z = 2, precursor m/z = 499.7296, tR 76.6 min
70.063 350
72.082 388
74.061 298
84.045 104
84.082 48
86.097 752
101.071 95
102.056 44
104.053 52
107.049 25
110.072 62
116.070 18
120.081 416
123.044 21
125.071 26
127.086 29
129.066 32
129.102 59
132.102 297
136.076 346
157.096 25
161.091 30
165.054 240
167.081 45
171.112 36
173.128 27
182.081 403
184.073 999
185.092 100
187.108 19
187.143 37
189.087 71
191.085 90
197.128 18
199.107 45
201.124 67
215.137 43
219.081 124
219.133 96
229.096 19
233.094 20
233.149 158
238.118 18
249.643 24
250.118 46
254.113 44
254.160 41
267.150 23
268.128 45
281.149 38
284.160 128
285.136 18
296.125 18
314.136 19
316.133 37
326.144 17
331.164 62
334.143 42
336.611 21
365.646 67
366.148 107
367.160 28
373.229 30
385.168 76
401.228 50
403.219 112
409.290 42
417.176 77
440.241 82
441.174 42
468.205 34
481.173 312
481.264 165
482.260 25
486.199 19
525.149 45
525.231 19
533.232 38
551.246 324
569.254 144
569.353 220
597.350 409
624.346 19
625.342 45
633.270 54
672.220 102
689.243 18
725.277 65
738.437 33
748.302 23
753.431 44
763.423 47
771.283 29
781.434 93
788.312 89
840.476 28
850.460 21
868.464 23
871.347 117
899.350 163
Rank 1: M[Oxidation]AFDPTSTL
P(correct): 0.98
Alternative assignments: none
Monoisotopic mass: 997.4426 Da; Intensity explained: 32%; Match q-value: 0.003; Protein: Transducin beta-like protein 3 (TBL3, Q12788); Organism: Homo sapiens; Precursor neutral mass: 997.445 Da
Fragment assignments: 86.097 is imm L/I; 120.081 is imm F; 70.063 is imm P; 481.173 is b4+; 74.061 is imm T; 132.102 is y1+; 233.149 is y2+; 219.081 is b2+; 403.219 is y4-H2O+; 366.148 is b3+; 191.085 is a2+; 417.176 is b4-CH4SO+; 104.053 is imm M; 215.137 is y2-H2O+; 748.302 is b7-H2O+; 314.136 is internal-DPT; 296.125 is internal-DPT-H2O

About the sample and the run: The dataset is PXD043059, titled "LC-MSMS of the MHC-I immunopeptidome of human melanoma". Source organism: Homo sapiens. Sample details: extract: MHC class I immunoprecipitated peptides. Prep note: protease digestion skipped. Note that the instrument was orbitrap.